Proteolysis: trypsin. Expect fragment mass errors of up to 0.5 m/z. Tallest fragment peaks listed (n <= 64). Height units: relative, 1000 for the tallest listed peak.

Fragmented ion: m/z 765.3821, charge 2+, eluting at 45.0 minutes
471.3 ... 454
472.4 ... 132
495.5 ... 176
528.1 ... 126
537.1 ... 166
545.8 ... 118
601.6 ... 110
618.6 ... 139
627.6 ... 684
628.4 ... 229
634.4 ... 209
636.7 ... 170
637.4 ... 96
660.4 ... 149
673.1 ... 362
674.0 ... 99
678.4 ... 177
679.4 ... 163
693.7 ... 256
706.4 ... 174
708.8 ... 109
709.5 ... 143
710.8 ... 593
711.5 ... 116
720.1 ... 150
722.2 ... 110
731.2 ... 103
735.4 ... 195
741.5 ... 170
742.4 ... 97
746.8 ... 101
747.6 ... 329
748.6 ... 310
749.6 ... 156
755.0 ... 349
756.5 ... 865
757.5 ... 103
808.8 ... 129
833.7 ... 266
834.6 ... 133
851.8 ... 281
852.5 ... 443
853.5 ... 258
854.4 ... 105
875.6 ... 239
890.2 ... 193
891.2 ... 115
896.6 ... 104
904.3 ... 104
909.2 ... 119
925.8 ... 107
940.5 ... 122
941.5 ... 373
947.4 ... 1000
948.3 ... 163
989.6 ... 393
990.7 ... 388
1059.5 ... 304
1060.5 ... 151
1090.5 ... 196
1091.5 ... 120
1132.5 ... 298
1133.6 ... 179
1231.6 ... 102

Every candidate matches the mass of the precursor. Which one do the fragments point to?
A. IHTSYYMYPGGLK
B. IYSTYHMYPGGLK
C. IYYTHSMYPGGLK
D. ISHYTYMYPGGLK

Candidate C.

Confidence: 0.99
Peak assignments:
471.3	y5
634.4	y6
852.5	y8
989.6	y9
495.5	y9++
1090.5	y10
545.8	y10++
627.6	y11++
708.8	y12++
678.4	b5
1059.5	b8
660.4	b5-H2O
756.5	parent-H2O++
472.4	y5 iso1
853.5	y8 iso1
1060.5	b8 iso1
1091.5	y10 iso1